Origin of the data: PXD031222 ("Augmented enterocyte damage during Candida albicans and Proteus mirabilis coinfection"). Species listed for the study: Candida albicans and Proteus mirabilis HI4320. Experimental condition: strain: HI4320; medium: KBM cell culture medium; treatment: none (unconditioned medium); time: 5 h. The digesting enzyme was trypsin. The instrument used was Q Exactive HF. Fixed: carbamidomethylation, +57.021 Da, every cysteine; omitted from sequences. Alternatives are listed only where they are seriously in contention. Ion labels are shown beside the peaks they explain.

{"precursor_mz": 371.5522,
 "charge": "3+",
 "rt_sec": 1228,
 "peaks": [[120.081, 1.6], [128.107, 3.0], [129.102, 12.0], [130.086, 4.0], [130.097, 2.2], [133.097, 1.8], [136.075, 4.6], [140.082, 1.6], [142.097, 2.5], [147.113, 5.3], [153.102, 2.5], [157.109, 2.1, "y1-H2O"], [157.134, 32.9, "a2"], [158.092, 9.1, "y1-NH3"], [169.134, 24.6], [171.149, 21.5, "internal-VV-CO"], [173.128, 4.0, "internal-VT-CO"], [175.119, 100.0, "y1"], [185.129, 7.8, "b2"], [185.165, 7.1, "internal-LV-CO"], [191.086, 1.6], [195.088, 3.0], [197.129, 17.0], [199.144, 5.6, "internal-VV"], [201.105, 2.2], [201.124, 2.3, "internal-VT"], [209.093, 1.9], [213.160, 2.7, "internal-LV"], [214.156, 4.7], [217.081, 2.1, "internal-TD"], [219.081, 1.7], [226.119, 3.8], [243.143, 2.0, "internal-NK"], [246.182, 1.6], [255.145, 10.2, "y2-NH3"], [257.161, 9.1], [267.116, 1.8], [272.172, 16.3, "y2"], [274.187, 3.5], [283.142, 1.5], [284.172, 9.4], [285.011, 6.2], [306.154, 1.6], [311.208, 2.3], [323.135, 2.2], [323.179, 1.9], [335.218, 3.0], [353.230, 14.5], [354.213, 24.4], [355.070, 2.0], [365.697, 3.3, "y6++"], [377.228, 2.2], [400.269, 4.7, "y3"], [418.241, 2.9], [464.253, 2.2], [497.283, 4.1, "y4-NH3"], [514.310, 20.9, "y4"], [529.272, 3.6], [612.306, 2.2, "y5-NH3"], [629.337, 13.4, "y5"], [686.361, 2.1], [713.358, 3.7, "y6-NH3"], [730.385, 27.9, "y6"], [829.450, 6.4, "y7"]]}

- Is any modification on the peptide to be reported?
  No, there is none to report.

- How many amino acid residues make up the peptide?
  Its length is 10 residues.

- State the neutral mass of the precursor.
  Neutral mass: 1111.635 Da; formula: (m/z − 1.00728) × 3.

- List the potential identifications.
  ALVVTDNKPR (confidence 0.99)

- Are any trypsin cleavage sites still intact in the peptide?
  Missed cleavages: none.

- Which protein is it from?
  Copper homeostasis lipoprotein (cutF, B4F250, Proteus mirabilis), residues 202 to 211.

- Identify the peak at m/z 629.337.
  The m/z 629.337 peak is y5, meaning the last 5 residues (DNKPR), charge 1+.